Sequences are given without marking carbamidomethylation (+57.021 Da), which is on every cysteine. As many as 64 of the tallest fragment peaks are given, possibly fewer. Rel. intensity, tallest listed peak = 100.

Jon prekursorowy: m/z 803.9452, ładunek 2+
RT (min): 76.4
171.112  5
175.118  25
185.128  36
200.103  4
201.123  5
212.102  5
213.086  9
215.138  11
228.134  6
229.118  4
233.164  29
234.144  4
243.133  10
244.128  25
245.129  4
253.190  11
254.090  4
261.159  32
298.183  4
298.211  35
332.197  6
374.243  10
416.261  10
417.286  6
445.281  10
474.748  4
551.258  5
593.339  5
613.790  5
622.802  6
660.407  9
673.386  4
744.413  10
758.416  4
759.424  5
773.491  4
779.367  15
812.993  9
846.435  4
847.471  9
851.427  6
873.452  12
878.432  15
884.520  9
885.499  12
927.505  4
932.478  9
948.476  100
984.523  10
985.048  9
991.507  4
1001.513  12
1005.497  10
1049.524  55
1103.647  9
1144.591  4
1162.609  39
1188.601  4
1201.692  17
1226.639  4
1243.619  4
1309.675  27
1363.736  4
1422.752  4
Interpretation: ALLFLTPEETGFLR
Posterior probability: 99%
Modified residues: none; Molecular formula: C76H119N17O21; Backbone bonds with an ion: 9 of 13; Protein's organism: Phaeodactylum tricornutum
Interpreted peaks:
  948.476 y8
  1049.524 y9
  1162.609 y10
  185.128 b2
  298.211 b3
  261.159 LF internal
  233.164 LF-CO internal
  1309.675 y11
  175.118 y1
  885.499 b8
  215.138 LT internal
  445.281 b4
  374.243 LLF internal
  851.427 y7
  417.286 a4
  593.339 y5
  759.424 y13-H2O^2
  1144.591 y10-H2O
  1422.752 y12

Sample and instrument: Origin (species): Phaeodactylum tricornutum. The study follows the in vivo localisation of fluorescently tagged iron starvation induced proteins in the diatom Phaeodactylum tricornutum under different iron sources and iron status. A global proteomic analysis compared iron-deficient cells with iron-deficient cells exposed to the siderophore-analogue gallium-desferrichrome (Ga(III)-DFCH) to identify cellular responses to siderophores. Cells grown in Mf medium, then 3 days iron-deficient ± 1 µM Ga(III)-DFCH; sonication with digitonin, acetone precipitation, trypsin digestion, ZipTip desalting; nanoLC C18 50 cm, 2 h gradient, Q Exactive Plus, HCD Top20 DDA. The peptides come from proteins digested with trypsin. Measured on Q Exactive Plus.